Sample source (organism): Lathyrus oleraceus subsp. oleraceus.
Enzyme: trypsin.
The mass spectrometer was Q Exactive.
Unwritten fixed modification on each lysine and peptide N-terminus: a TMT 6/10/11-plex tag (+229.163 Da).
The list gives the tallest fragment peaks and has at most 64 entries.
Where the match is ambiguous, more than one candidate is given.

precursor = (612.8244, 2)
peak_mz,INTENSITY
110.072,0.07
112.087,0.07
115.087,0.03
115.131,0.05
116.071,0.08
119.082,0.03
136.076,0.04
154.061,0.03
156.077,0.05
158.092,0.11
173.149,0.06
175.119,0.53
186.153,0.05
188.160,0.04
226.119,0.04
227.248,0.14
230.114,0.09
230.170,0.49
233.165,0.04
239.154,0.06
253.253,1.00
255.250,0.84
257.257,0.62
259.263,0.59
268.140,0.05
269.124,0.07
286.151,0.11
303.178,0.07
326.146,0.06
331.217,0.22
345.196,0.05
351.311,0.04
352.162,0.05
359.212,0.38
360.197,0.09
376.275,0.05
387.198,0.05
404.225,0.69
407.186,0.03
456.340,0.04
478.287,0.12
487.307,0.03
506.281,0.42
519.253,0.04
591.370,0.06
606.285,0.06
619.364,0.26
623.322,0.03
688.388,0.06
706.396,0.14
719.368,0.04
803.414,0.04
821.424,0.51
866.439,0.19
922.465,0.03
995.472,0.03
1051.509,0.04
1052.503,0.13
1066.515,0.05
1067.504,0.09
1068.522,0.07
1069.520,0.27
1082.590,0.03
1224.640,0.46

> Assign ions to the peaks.
112.087 = imm(R-NH3) | 158.092 = y1-NH3+ | 175.119 = y1+ | 230.170 = cleaved tag | 286.151 = y2-NH3+ | 303.178 = y2+ | 331.217 = a1+ | 359.212 = b1+ | 387.198 = y3-NH3+ | 404.225 = y3+ | 478.287 = a2+ | 506.281 = b2+ | 519.253 = y4+ | 591.370 = a3+ | 606.285 = y5+ | 619.364 = b3+ | 688.388 = b4-H2O+ | 706.396 = b4+ | 719.368 = y6+ | 803.414 = b5-H2O+ | 821.424 = b5+ | 866.439 = y7+ | 922.465 = b6+ | 1224.640 = precursor+

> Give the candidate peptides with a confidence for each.
- EFLSDTQR (confidence 0.99)

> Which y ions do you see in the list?
y1, y2, y3, y4, y5, y6 and y7.

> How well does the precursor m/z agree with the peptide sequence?
With a calculated m/z of 612.8247, the error comes to -0.5 ppm.